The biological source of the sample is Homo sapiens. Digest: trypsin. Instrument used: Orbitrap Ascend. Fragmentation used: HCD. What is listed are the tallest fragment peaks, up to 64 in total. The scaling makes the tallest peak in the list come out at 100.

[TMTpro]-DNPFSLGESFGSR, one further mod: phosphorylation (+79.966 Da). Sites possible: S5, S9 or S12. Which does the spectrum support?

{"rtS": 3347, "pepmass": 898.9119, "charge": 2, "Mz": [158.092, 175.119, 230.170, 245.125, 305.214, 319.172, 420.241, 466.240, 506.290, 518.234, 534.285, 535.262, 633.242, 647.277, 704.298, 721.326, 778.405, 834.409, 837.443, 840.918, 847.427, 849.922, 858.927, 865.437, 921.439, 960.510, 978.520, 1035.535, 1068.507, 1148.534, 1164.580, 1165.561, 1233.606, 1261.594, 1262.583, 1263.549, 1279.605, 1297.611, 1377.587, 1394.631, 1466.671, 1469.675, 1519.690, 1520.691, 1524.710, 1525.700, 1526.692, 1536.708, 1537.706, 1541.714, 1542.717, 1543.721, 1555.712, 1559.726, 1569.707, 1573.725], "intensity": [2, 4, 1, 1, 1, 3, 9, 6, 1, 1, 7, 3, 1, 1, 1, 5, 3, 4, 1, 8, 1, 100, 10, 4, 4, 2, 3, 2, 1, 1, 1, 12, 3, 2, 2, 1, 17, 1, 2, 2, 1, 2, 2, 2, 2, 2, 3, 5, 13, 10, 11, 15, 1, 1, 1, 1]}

y3 at 319.172 and y4 at 466.240 can be matched with the modification on S9, but not with it on S12. When tested against b5 at 865.437, b6 at 978.520 and b7 at 1035.535, the placement at S9 holds and the placement at S5 does not. The modification is located at S9, i.e. [TMTpro]-DNPFSLGES[Phospho]FGSR.

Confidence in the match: 99%
Peak labels:
y1-NH3: 158.09
y1: 175.12
y2-NH3: 245.13
whole tag: 305.21
y3: 319.17
b1: 420.24
y4: 466.24
a2: 506.29
b2: 534.29
y5-H3PO4: 535.26
y5: 633.24
y7-H3PO4: 721.33
b4: 778.41
y8-H3PO4: 834.41
a5: 837.44
b5-H2O: 847.43
p-H3PO4++: 849.92
b5: 865.44
y9-H3PO4: 921.44
b6-H2O: 960.51
b6: 978.52
b7: 1035.54
y10-H3PO4: 1068.51
b8: 1164.58
y11-H3PO4: 1165.56
b9-H3PO4: 1233.61
y11: 1263.55
y12-H3PO4: 1279.61
y12: 1377.59